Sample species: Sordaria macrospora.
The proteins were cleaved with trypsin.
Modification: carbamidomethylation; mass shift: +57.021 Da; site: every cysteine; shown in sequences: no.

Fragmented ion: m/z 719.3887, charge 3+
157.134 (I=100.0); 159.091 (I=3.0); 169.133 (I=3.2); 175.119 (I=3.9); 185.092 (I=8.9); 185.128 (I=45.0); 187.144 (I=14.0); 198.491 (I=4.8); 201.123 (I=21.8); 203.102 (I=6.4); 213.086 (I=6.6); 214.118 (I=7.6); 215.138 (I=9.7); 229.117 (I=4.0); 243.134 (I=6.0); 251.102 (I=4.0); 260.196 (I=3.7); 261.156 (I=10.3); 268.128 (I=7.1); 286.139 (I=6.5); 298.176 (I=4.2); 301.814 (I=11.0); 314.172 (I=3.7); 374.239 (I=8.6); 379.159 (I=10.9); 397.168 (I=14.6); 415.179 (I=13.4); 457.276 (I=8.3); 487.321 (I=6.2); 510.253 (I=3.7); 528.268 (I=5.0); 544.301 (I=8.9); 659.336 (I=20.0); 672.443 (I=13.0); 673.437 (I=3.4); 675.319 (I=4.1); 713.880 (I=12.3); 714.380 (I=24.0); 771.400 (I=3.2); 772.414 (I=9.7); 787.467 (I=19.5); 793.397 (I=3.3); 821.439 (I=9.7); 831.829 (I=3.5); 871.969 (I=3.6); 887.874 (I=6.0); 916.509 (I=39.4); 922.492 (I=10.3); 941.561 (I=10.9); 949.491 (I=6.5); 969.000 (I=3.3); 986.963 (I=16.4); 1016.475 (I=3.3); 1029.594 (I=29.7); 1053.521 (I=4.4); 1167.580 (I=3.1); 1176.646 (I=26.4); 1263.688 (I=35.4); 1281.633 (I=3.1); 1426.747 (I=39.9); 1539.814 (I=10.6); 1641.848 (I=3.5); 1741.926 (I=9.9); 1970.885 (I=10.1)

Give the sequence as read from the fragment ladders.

Precursor m/z 719.3887, charge 3+, neutral mass 2155.144 Da.

Here is the y series, read from the C-terminus and starting from water plus a proton (19.018):
y2 260.196: +241.178 = a gap (could be K + L/I, in either order)
y3 374.239: +114.043 = N
y4 487.321: +113.082 = L/I
y6 672.443: +185.122 = a gap (could be G + K, in either order)
y7 787.467: +115.024 = D
y8 916.509: +129.042 = E
y9 1029.594: +113.085 = L/I
y10 1176.646: +147.052 = F
y11 1263.688: +87.042 = S
y12 1426.747: +163.059 = Y
y13 1539.814: +113.067 = L/I
y15 1741.926: +202.112 = possibly T + T
Last y ion to MH+: 414.23 = a gap, left open

Start at 1.007 (a proton) and follow the b series from the N-terminus:
b2 185.128: +184.121 = a gap (could be A + L/I, in either order)
b3 314.172: +129.044 = E

The complement of y 1741.926 lies 101.06 from b 314.172: T

Putting the steps together: {184.121}ET{202.112}LYSFLED{185.122}LN{241.178}. This is not a full sequence. L stands for leucine or isoleucine, which have the same mass.

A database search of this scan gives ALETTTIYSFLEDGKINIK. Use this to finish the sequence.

The gap of 184.121 is AL, calculated 184.121.
The gap of 202.112 is TT, calculated 202.095.
The gap of 185.122 is GK, calculated 185.116.
The gap of 241.178 is IK, calculated 241.179.
Whole peptide: calculated 2155.141 Da, measured 2155.144.

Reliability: very high
Peak annotations: a2 (157.134), b2 (185.128), y12 (1426.747), y8 (916.509), y11 (1263.688), y9 (1029.594), y10 (1176.646), y7 (787.467), internal TI-CO (187.144), internal LEDG (415.179), y6 (672.443), y12^2+ (713.880), y13 (1539.814), y15 (1741.926), internal TI (215.138), internal TT-H2O (185.092), y3 (374.239), internal TT (203.102), y4 (487.321), internal LE (243.134), internal YS (251.102), y2 (260.196), b3 (314.172)